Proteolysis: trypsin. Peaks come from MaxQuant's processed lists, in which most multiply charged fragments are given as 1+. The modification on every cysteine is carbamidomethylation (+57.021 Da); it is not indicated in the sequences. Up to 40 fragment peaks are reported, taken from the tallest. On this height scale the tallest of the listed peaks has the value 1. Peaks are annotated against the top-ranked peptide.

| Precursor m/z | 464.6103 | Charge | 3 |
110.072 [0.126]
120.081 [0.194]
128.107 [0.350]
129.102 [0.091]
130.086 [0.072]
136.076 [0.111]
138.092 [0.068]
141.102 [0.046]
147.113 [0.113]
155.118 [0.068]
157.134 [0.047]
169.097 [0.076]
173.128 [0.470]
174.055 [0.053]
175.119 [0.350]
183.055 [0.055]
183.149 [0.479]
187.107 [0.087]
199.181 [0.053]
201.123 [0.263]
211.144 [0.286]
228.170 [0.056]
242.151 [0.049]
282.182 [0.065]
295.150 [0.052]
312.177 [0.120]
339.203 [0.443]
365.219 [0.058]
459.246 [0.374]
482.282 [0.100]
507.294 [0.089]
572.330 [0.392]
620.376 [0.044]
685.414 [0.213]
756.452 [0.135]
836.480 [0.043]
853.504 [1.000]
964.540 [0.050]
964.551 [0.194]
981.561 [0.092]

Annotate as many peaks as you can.
m/z 175.119: y1 +R
m/z 312.177: y2 +H
m/z 459.246: y3 +F
m/z 572.330: y4 +L
m/z 685.414: y5 +I
m/z 756.452: y6 +A
m/z 853.504: y7 +P
m/z 981.561: y8 +Q
m/z 201.123: b2 +VT
m/z 295.150: y2-NH3
m/z 836.480: y7-NH3
m/z 964.540: y8-NH3
m/z 173.128: a2
m/z 141.102: PA-CO internal
m/z 169.097: PA internal
m/z 183.149: PL-CO internal
m/z 211.144: PL internal
m/z 242.151: LQ internal
m/z 282.182: PAI internal
m/z 339.203: PLQ internal
m/z 507.294: PLQPA internal
m/z 620.376: PLQPAI internal
m/z 110.072: immonium H
m/z 120.081: immonium F

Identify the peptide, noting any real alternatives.
VTPLQPAILFHR [0.99]